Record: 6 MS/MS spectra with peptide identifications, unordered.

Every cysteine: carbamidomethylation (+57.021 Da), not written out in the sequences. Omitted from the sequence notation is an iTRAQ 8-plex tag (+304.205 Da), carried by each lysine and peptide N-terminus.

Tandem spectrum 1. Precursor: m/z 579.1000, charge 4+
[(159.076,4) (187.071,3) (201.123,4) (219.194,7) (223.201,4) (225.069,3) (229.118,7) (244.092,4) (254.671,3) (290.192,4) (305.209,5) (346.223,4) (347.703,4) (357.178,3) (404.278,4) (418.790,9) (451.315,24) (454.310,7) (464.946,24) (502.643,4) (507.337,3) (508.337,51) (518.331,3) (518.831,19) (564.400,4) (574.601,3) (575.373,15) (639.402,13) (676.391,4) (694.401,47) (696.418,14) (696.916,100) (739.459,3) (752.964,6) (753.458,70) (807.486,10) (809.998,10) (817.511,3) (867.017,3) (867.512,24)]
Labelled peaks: 451.32: y1 +K, 508.34: y2 +G, 254.67: y2++, 290.19: y3++ +A, 694.40: y4 +D, 347.70: y4++, 807.49: y5 +L, 404.28: b1 +V, 418.79: b2++ +K, 454.31: b3++ +A, 518.83: b4++ +E, 575.37: b5++ +L, 639.40: b6++ +Q, 696.92: b7++ +D, 753.46: b8++ +L, 810.00: b9++ +L, 867.51: b10++ +D, 676.39: y4-H2O, 159.08: int(DA-CO), 187.07: int(DA), 201.12: int(DL-CO), 229.12: int(DL), 244.09: int(QD), 305.21: tag ion
Candidate peptides:
- VKAELQDLLDAGK picked at isotope +1: almost certain
PTMs: only the fixed ones; Elemental formula: C82[13C]21H178N25[15N]3O30; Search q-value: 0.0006; Neutral mass: 2312.371 Da (M+1 peak); Residues whose order the peaks leave open: none

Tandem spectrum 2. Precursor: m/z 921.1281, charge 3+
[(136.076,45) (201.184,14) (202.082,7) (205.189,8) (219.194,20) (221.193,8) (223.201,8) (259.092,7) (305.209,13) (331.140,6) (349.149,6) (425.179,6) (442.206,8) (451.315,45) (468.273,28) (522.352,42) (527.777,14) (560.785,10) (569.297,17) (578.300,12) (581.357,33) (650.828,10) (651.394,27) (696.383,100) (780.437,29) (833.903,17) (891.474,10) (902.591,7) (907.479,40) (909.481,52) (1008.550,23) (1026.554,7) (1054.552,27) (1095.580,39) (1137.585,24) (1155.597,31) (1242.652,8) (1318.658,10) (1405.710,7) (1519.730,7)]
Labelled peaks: 451.32: y1 +K, 522.35: y2 +A, 651.39: y3 +Q[Deamidated], 780.44: y4 +E, 909.48: y5 +E, 1008.55: y6 +V, 1095.58: y7 +S, 1242.65: y8 +F, 468.27: b1 +Y, 581.36: b2 +I, 696.38: b3 +D, 907.48: b5 +PN, 1054.55: b6 +F, 1155.60: b7 +T, 1318.66: b8 +Y, 1519.73: b10 +SN, 891.47: y5-H2O, 1137.59: b7-H2O, 1026.55: a6, 202.08: int(SN), 259.09: int(EE), 331.14: int(SNF-H2O), 349.15: int(SNF), 136.08: immonium Y, 305.21: tag ion
Candidate peptides:
- YIDPNFTYSNFSVEEQ[Deamidated]AK: almost certain
PTMs: deamidation on Q16; Elemental formula: C112[13C]14H185N27[15N]2O40; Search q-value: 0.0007; Neutral mass: 2760.362 Da; Residues whose order the peaks leave open: P4-N5, S9-N10

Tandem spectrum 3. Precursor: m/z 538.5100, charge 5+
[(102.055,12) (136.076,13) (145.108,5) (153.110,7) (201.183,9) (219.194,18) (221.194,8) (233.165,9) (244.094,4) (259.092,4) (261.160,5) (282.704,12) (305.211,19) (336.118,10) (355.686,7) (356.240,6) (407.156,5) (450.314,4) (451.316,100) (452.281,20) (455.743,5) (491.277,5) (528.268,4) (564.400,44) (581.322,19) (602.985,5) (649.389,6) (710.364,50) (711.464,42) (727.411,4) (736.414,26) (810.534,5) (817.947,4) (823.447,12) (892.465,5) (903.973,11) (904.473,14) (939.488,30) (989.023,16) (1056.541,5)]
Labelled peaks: 451.32: y1 +K, 564.40: y2 +L, 282.70: y2++, 711.46: y3 +F, 356.24: y3++, 810.53: y4 +V, 452.28: b1 +F, 581.32: b2 +E, 710.36: b3 +E, 823.45: b4 +L, 736.41: b7++ +SEK, 817.95: b8++ +Y, 903.97: b10++ +GD, 939.49: b11++ +A, 989.02: b12++ +V, 892.47: b5-H2O, 727.41: b7-H2O++, 233.17: int(FL-CO), 244.09: int(GDA), 259.09: int(EE), 261.16: int(FL), 336.12: int(YGD), 407.16: int(YGDA), 102.06: immonium E, 136.08: immonium Y, 305.21: tag ion, 904.47: b10++ isotope
Candidate peptides:
- FEELSEKYGDAVFLK picked at isotope +1: almost certain
PTMs: only the fixed ones; Elemental formula: C104[13C]21H195N26[15N]3O35; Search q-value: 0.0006; Neutral mass: 2687.514 Da (M+1 peak); Residues whose order the peaks leave open: S5-K7, G9-D10

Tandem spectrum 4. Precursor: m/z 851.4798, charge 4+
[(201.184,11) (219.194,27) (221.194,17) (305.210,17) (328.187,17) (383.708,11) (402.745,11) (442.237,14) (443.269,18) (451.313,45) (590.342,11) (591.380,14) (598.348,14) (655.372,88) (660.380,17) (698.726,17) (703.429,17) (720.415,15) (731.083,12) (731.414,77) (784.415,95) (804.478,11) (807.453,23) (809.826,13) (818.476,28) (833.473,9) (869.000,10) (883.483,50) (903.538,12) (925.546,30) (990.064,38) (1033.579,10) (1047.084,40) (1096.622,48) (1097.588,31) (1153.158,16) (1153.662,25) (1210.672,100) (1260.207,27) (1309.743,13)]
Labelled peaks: 451.31: y1 +K, 598.35: y2 +M[Oxidation], 655.37: y3 +G, 328.19: y3++, 784.42: y4 +E, 883.48: y5 +V, 1097.59: y7 +DV, 1210.67: y8 +L, 1309.74: y9 +V, 590.34: b3 +EGV, 703.43: b4 +I, 804.48: b5 +T, 903.54: b6 +V, 818.48: b10++, 869.00: b11++ +T, 925.55: b12++ +L, 990.06: b13++ +E, 1047.08: b14++ +N, 1096.62: b15++ +V, 1153.16: b16++ +L, 1260.21: b18++ +DV, 720.42: y4-CH4SO, 383.71: y4-H2O++, 1033.58: y7-CH4SO, 305.21: tag ion, 1153.66: b16++ isotope
Candidate peptides:
- EGVITVQDGKTLENVLDVVEGM[Oxidation]K picked at isotope +1: almost certain
PTMs: oxidation on M22; Elemental formula: C127[13C]21H253N36[15N]3O48S; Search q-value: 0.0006; Neutral mass: 3401.890 Da (M+1 peak); Residues whose order the peaks leave open: E1-V3, Q7-K10, D17-V18

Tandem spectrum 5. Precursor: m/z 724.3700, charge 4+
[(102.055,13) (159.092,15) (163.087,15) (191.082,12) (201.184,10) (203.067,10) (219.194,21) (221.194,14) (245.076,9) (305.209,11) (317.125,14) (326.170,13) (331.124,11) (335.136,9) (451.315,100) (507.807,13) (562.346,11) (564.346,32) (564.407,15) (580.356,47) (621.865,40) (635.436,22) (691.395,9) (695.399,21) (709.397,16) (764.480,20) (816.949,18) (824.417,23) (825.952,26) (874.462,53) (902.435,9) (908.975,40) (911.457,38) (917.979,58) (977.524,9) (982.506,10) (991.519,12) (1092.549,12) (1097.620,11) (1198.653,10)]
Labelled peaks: 451.32: y1 +K, 580.36: y2 +E, 709.40: y3 +E, 824.42: y4 +D, 911.46: y5 +S, 507.81: b3++ +NKY, 564.35: b4++ +I, 621.87: b5++ +D, 695.40: b6++ +F, 816.95: b8++ +GW, 874.46: b9++ +D, 917.98: b10++ +S, 991.52: b11++ +F, 1092.55: b13++ +SD, 562.35: y2-H2O, 691.40: y3-H2O, 908.98: b10-H2O++, 982.51: b11-H2O++, 203.07: int(DS), 245.08: int(DE), 102.06: immonium E, 159.09: immonium W, 305.21: tag ion
Candidate peptides:
- NKYIDFGWDSFSDEEK picked at isotope +2: almost certain
PTMs: only the fixed ones; Elemental formula: C111[13C]21H194N29[15N]3O40; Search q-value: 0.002; Neutral mass: 2893.451 Da (M+2 peak); Residues whose order the peaks leave open: N1-Y3, G7-W8

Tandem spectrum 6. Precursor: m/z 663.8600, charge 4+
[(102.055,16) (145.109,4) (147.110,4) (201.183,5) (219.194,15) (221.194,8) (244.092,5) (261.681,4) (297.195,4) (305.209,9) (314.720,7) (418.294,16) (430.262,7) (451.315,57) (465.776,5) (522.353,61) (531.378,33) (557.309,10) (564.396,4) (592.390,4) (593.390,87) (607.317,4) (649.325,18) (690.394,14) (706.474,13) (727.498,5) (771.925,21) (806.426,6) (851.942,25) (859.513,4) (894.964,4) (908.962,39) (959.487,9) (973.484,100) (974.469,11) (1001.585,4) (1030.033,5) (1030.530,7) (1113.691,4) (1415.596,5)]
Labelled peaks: 451.32: y1 +K, 522.35: y2 +A, 261.68: y2++, 593.39: y3 +A, 297.20: y3++, 706.47: y4 +I, 418.29: b1 +L, 531.38: b2 +L, 727.50: b4 +PV, 1113.69: b8, 690.39: b10++ +HE, 771.93: b11++ +Y, 851.94: b12++ +C, 908.96: b13++ +N, 973.48: b14++ +E, 1030.03: b15++ +I, 244.09: int(NE), 102.06: immonium E, 305.21: tag ion, 1030.53: b15++ isotope
Candidate peptides:
- LLPVTDAVHEYCNEIAAK picked at isotope +1: almost certain
PTMs: only the fixed ones; Elemental formula: C104[13C]14H191N29[15N]2O35S; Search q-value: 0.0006; Neutral mass: 2651.411 Da (M+1 peak); Residues whose order the peaks leave open: P3-V4, T5-V8, H9-E10

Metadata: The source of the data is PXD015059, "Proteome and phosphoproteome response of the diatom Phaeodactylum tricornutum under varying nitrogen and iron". Species of origin: Phaeodactylum tricornutum. The proteins had been digested by trypsin. The measurements were made on LTQ Orbitrap Velos.